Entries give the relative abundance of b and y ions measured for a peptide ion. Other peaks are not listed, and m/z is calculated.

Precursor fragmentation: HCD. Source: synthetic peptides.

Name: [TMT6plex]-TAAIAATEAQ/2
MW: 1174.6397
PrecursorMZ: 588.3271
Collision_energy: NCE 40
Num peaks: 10
147.076 669 y1
218.114 270 y2
331.218 110 b1
402.255 190 b2
473.292 829 b3
586.376 999 b4
657.413 679 b5
728.450 310 b6
829.498 90 b7
958.541 30 b8

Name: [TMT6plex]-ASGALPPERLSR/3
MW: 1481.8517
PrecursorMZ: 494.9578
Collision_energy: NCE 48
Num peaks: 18
175.119 340 y1
262.151 90 y2
266.172 70 y4²⁺
301.207 170 b1
375.235 150 y3
379.219 60 y6²⁺
388.239 200 b2
427.746 170 y7²⁺
445.261 979 b3
484.288 10 y8²⁺
516.298 999 b4
531.336 20 y4
548.317 70 y10²⁺
591.833 10 y11²⁺
611.361 20 b10²⁺
629.382 140 b5
757.432 30 y6
854.484 50 y7

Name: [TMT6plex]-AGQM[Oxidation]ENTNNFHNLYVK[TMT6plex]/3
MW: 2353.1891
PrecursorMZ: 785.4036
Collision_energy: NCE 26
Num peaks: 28
120.081 64 imm(F)
301.207 97 b1
376.276 516 y1
475.344 580 y2
486.287 64 b3
501.800 516 y6²⁺
575.335 129 y7²⁺
632.356 129 y8²⁺
633.323 64 b4
638.407 999 y3
689.377 64 y9²⁺
739.901 64 y10²⁺
745.338 644 b11²⁺
751.492 644 y4
762.365 129 b5
796.923 97 y11²⁺
802.360 838 b12²⁺
858.902 709 b13²⁺
865.534 967 y5
940.433 258 b14²⁺
977.456 64 b7
989.968 161 b15²⁺
1002.593 354 y6
1027.502 97 y15²⁺
1091.499 97 b8
1149.662 64 y7
1205.542 129 b9
1352.610 258 b10

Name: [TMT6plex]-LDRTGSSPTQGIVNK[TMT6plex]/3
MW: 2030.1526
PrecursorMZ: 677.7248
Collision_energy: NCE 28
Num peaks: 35
295.197 19 y3²⁺
307.695 55 b3²⁺
343.254 55 b1
376.276 407 y1
430.245 37 b6²⁺
444.279 19 y6²⁺
458.281 148 b2
473.761 148 b7²⁺
490.319 851 y2
522.288 37 b8²⁺
543.329 37 y8²⁺
572.812 166 b9²⁺
589.387 925 y3
636.841 351 b10²⁺
665.352 999 b11²⁺
702.471 166 y4
721.894 444 b12²⁺
759.493 537 y5
771.428 204 b13²⁺
772.451 37 b5
787.447 166 y13²⁺
828.449 111 b14²⁺
844.960 92 y14²⁺
859.484 37 b6
887.551 111 y6
946.516 92 b7
988.599 74 y7
1085.652 92 y8
1144.616 74 b9
1259.716 37 y10
1272.675 37 b10
1329.696 130 b11
1417.785 37 y12
1442.780 55 b12
1541.849 37 b13

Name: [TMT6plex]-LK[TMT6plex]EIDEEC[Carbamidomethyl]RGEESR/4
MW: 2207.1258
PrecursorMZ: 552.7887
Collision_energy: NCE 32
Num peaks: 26
175.119 140 y1
245.124 30 y6³⁺
262.151 629 y2
343.254 30 b1
350.760 50 b2²⁺
367.183 10 y6²⁺
391.194 90 y3
415.281 170 b3²⁺
447.198 989 y7²⁺
471.823 130 b4²⁺
511.720 230 y8²⁺
520.236 30 y4
529.337 999 b5²⁺
544.632 100 b9³⁺
576.241 739 y9²⁺
577.258 340 y5
593.858 440 b6²⁺
606.654 190 b11³⁺
622.634 120 y13³⁺
633.754 40 y10²⁺
649.668 869 b12³⁺
658.379 819 b7²⁺
678.679 250 b13³⁺
690.296 110 y11²⁺
738.394 40 b8²⁺
754.818 30 y12²⁺

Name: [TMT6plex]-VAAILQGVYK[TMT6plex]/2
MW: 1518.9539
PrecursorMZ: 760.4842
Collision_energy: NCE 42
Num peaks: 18
329.239 899 b1
376.276 629 y1
400.276 659 b2
412.247 50 y5²⁺
471.313 999 b3
539.339 420 y2
584.397 629 b4
638.407 80 y3
695.429 290 y4
697.481 300 b5
823.488 190 y5
825.540 140 b6
882.561 150 b7
936.572 200 y6
981.629 60 b8
1049.656 60 y7
1120.693 60 y8
1191.730 80 y9

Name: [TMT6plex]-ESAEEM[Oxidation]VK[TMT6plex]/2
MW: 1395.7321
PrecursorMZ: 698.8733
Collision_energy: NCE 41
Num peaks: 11
359.213 809 b1
376.276 909 y1
446.245 430 b2
475.344 430 y2
517.282 400 b3
622.380 60 y3
646.325 739 b4
751.422 30 y4
775.367 999 b5
922.403 90 b6
1038.534 60 y7

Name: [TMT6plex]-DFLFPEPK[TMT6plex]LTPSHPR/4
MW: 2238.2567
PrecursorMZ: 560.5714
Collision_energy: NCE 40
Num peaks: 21
175.119 90 y1
205.119 10 y3²⁺
272.172 150 y2
297.161 40 y5²⁺
345.197 380 b1
409.231 40 y3
464.272 250 y10³⁺
492.266 869 b2
496.263 50 y4
582.856 40 y8²⁺
593.315 440 y5
605.350 999 b3
631.383 649 y9²⁺
694.363 80 y6
695.904 50 y10²⁺
716.916 20 b8²⁺
744.430 190 y11²⁺
752.418 360 b4
807.447 60 y7
978.513 20 b6
1261.758 20 y9

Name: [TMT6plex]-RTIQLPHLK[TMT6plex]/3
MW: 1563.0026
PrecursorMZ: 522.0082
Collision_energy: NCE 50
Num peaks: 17
193.639 90 b1²⁺
244.163 200 b2²⁺
300.705 80 b3²⁺
313.713 120 y3²⁺
364.734 420 b4²⁺
376.276 999 y1
386.271 220 b1
421.276 70 b5²⁺
469.803 50 b6²⁺
487.319 120 b2
489.360 799 y2
539.353 70 y7²⁺
600.403 220 b3
626.419 140 y3
723.471 80 y4
728.462 300 b4
841.546 50 b5

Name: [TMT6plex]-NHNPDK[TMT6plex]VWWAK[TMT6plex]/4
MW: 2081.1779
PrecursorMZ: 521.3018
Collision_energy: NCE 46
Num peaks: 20
241.140 250 b2²⁺
298.161 360 b3²⁺
344.213 999 b1
346.688 40 b4²⁺
376.276 539 y1
388.889 40 b6³⁺
404.201 50 b5²⁺
447.313 849 y2
481.272 749 b2
582.830 120 b6²⁺
595.315 240 b3
632.364 50 b7²⁺
633.392 460 y3
638.403 70 y6²⁺
692.368 20 b4
695.916 10 y7²⁺
744.442 50 y8²⁺
807.395 90 b5
819.471 140 y4
918.540 20 y5

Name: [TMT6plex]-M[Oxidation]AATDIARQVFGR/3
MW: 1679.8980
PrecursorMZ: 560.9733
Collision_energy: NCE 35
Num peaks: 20
175.119 150 y1
232.140 40 y2
377.206 20 b1
379.209 80 y3
381.722 10 y6²⁺
417.241 20 y7²⁺
448.243 20 b2
473.783 999 y8²⁺
478.277 70 y4
519.280 20 b3
531.296 170 y9²⁺
581.820 30 y10²⁺
602.321 20 b9²⁺
606.336 160 y5
617.339 80 y11²⁺
651.856 140 b10²⁺
652.857 270 y12²⁺
735.354 150 b5
753.900 20 b12²⁺
848.439 20 b6

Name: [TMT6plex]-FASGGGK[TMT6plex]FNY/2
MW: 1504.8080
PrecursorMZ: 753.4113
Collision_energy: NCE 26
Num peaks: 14
377.239 599 b1
448.276 440 b2
532.319 340 b7²⁺
535.308 340 b3
592.329 110 b4
605.853 460 b8²⁺
649.351 110 b5
662.874 999 b9²⁺
706.372 70 b6
800.450 90 y4
914.493 150 y6
971.515 420 y7
1058.547 629 y8
1129.584 739 y9

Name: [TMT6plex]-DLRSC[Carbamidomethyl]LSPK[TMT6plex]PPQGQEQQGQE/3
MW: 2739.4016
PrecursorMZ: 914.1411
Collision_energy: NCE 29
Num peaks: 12
345.197 428 b1
531.284 71 b7²⁺
758.440 999 b9²⁺
919.522 143 b12²⁺
948.032 71 b13²⁺
1012.062 71 b14²⁺
1061.561 71 b7
1076.583 214 b15²⁺
1140.612 143 b16²⁺
1198.613 143 y19²⁺
1204.641 71 b17²⁺
1225.544 285 y11